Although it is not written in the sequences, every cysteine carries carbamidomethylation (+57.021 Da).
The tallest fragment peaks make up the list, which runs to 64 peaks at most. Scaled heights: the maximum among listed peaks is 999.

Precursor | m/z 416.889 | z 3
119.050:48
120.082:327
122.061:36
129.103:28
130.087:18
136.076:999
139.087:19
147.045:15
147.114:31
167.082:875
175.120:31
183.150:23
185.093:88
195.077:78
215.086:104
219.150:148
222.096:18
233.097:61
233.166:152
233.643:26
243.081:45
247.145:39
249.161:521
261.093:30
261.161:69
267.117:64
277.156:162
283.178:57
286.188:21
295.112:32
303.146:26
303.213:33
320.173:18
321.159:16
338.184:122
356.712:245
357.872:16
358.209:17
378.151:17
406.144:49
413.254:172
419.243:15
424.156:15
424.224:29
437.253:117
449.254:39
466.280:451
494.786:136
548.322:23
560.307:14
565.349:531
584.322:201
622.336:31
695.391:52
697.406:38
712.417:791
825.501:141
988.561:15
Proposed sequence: EMYLFVYRK 99%
Chemical formula: C60H89N13O14S
Calculated monoisotopic mass: 1247.6373 Da
Backbone bonds with an ion: 8 of 8
Source protein: Deoxyribonuclease-1-like 2 (DNASE1L2, Q92874)
Order not shown by the fragments: none
Ion assignments: 120.082 [F immonium]; 129.103 [y1-H2O]; 130.087 [y1-NH3]; 136.076 [Y immonium]; 147.114 [y1]; 219.150 [int FV-CO]; 233.097 [a2]; 233.166 [int LF-CO]; 233.643 [y3++]; 243.081 [b2-H2O]; 247.145 [int FV]; 249.161 [int YL-CO]; 261.093 [b2]; 261.161 [int LF]; 267.117 [int MY-CO]; 277.156 [int YL]; 283.178 [y4++]; 286.188 [y2-NH3]; 295.112 [int MY]; 303.213 [y2]; 320.173 [int YR]; 356.712 [y5++]; 406.144 [b3-H2O]; 413.254 [y6++]; 419.243 [int VYR]; 424.156 [b3]; 424.224 [int YLF]; 449.254 [y3-NH3]; 466.280 [y3]; 494.786 [y7++]; 548.322 [y4-NH3]; 560.307 [y8++]; 565.349 [y4]; 695.391 [y5-NH3]; 712.417 [y5]; 825.501 [y6]; 988.561 [y7]

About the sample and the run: Source species: Homo sapiens. Proteins were cut into peptides with trypsin. Frag. method: HCD.